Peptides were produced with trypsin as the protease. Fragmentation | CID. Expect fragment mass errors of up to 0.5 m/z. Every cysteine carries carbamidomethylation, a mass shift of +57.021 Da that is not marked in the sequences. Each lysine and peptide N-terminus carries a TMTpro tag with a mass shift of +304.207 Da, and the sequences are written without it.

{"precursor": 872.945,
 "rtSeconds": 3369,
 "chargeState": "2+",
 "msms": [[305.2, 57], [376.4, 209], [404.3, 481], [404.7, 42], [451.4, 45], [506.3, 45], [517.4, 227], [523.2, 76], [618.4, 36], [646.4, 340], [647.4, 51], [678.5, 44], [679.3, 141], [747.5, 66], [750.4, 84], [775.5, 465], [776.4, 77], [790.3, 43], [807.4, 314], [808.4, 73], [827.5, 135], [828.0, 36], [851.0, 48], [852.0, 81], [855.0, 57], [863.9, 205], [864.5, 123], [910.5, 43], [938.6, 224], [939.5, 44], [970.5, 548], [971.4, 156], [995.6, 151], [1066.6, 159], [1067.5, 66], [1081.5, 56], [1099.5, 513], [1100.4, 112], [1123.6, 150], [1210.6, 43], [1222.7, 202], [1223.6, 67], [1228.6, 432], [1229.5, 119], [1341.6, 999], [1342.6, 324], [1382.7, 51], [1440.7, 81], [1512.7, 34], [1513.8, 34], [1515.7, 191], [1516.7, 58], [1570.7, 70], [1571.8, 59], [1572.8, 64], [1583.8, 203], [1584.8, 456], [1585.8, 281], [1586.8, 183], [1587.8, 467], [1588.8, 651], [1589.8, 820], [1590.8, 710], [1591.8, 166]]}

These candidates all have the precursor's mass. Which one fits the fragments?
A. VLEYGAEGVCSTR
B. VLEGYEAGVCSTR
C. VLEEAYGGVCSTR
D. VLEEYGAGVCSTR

Option D, VLEEYGAGVCSTR. Series b and y, matched ions: 15 for A, 15 for B, 15 for C and 19 for D.

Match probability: 99%
Annotation: 376.4 is a1 | 404.3 is b1 | 506.3 is y4-NH3 | 517.4 is b2 | 523.2 is y4 | 618.4 is a3 | 646.4 is b3 | 647.4 is b3 isotope | 679.3 is y6 | 747.5 is a4 | 750.4 is y7 | 775.5 is b4 | 776.4 is b4 isotope | 790.3 is y8-NH3 | 807.4 is y8 | 808.4 is y8 isotope | 863.9 is p-H2O++ | 910.5 is a5 | 938.6 is b5 | 939.5 is b5 isotope | 970.5 is y9 | 971.4 is y9 isotope | 995.6 is b6 | 1066.6 is b7 | 1067.5 is b7 isotope | 1081.5 is y10-H2O | 1099.5 is y10 | 1100.4 is y10 isotope | 1123.6 is b8 | 1210.6 is y11-H2O | 1222.7 is b9 | 1223.6 is b9 isotope | 1228.6 is y11 | 1229.5 is y11 isotope | 1341.6 is y12 | 1342.6 is y12 isotope | 1382.7 is b10 | 1570.7 is b12 | 1571.8 is b12 isotope